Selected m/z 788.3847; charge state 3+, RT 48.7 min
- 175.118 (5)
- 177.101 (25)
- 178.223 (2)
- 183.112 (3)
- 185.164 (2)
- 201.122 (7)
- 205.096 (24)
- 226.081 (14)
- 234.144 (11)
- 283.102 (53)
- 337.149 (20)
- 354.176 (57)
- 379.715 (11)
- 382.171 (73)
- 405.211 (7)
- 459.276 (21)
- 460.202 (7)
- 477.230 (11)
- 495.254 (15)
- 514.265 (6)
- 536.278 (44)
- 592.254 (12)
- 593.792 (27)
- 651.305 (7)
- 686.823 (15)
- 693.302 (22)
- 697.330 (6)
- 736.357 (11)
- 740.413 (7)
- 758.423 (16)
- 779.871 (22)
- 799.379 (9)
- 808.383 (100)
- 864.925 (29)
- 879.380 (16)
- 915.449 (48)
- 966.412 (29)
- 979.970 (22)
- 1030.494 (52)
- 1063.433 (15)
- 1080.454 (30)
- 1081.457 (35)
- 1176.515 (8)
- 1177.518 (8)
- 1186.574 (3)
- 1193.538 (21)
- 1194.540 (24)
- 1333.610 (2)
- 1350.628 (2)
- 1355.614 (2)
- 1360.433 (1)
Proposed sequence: GFVTETLGSVADDTPDALDQRR
Confidence: 0.99
Alternative assignments: n/a
Formula: C99H159N29O38; Mass error: -3.3 ppm; Explained intensity: 52%; Measured neutral mass: 2362.132 Da
Peaks accounted for:
- 175.118 (5) <y1>
- 177.101 (25) <a2>
- 178.223 (2) <?>
- 183.112 (3) <int(VT-H2O)>
- 185.164 (2) <?>
- 201.122 (7) <int(VT)>
- 205.096 (24) <b2>
- 226.081 (14) <?>
- 234.144 (11) <?>
- 283.102 (53) <?>
- 337.149 (20) <?>
- 354.176 (57) <?>
- 379.715 (11) <y6^2+>
- 382.171 (73) <?>
- 405.211 (7) <b4>
- 459.276 (21) <y3>
- 460.202 (7) <?>
- 477.230 (11) <int(FVTE)>
- 495.254 (15) <?>
- 514.265 (6) <?>
- 536.278 (44) <y9^2+>
- 592.254 (12) <?>
- 593.792 (27) <y10^2+>
- 651.305 (7) <y11^2+>
- 686.823 (15) <y12^2+>
- 693.302 (22) <?>
- 697.330 (6) <?>
- 736.357 (11) <y13^2+>
- 740.413 (7) <y6-H2O>
- 758.423 (16) <y6>
- 779.871 (22) <y14^2+>
- 799.379 (9) <y15-H2O^2+>
- 808.383 (100) <y15^2+>
- 864.925 (29) <y16^2+>
- 879.380 (16) <?>
- 915.449 (48) <y17^2+>
- 966.412 (29) <?>
- 979.970 (22) <y18^2+>
- 1030.494 (52) <y19^2+>
- 1063.433 (15) <?>
- 1080.454 (30) <?>
- 1081.457 (35) <?>
- 1176.515 (8) <?>
- 1177.518 (8) <?>
- 1186.574 (3) <y10>
- 1193.538 (21) <?>
- 1194.540 (24) <?>
- 1333.610 (2) <?>
- 1350.628 (2) <?>
- 1355.614 (2) <y12-NH3>
- 1360.433 (1) <?>

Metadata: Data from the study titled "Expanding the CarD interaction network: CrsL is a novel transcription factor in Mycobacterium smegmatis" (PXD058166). The biological source of the sample is Mycolicibacterium smegmatis. Sample conditions: material: cells; genotype: ApeB-FLAG; treatment: anhydrotetracycline induction; dose: 10 ng/mL anhydrotetracycline; time: stationary phase (24 h); medium: Middlebrook 7H9 with 0.2% glycerol and 0.05% Tween 80; extract: anti-FLAG immunoprecipitation eluate. The proteins underwent trypsin digestion. How were the spectra acquired? On Orbitrap Fusion Lumos, using HCD.